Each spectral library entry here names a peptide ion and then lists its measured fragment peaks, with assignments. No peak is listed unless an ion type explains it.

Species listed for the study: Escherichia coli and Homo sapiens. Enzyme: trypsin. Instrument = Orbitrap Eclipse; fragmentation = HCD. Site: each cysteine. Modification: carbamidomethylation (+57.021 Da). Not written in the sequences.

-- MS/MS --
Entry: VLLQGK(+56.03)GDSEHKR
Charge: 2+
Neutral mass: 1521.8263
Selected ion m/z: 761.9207
pico 175.119 intens. 28 "y1+"; pico 185.165 intens. 37 "a2+"; pico 213.160 intens. 64 "b2+"; pico 242.150 intens. 35 "internal LQ"; pico 303.214 intens. 8 "y2+"; pico 326.244 intens. 12 "b3+"; pico 357.177 intens. 8 "internal K(+56.03)GD"; pico 440.273 intens. 19 "y3+";
pico 454.303 intens. 5 "b4+"; pico 506.763 intens. 6 "y8++"; pico 535.273 intens. 16 "y9++"; pico 590.297 intens. 18 "y10-H2O++"; pico 590.791 intens. 30 "y10-NH3++"; pico 599.302 intens. 16 "y10++"; pico 655.845 intens. 55 "y11++"; pico 695.443 intens. 5 "b6+";
pico 712.386 intens. 17 "y12++"; pico 752.915 intens. 11 "precursor-H2O++"; pico 753.402 intens. 10 "precursor-NH3++"; pico 771.374 intens. 10 "y6+"; pico 828.395 intens. 51 "y7+"; pico 1012.516 intens. 20 "y8+"; pico 1052.519 intens. 5 "y9-NH3+"; pico 1069.536 intens. 100 "y9+";
pico 1179.581 intens. 7 "y10-H2O+"; pico 1180.570 intens. 16 "y10-NH3+"; pico 1197.595 intens. 43 "y10+"; pico 1310.678 intens. 28 "y11+"; pico 1348.724 intens. 6 "b12+"
Confidence: 90%

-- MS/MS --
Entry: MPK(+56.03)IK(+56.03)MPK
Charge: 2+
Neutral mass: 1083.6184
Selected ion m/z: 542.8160
pico 84.081 intens. 21 "Imm-K-NH3"; pico 86.097 intens. 57 "Imm-L/I"; pico 104.054 intens. 28 "Imm-M"; pico 129.103 intens. 29 "y1-H2O+"; pico 130.087 intens. 8 "y1-NH3+"; pico 147.114 intens. 21 "y1+"; pico 226.157 intens. 9 "y2-H2O+"; pico 244.167 intens. 33 "y2+";
pico 413.225 intens. 16 "b3+"; pico 477.301 intens. 100 "y7++"; pico 559.332 intens. 14 "y4+"; pico 579.392 intens. 11 "internal PK(+56.03)IK(+56.03)"; pico 672.417 intens. 21 "y5+"; pico 710.433 intens. 18 "b5+"; pico 856.539 intens. 20 "y6+"; pico 953.591 intens. 21 "y7+"
Confidence: 90%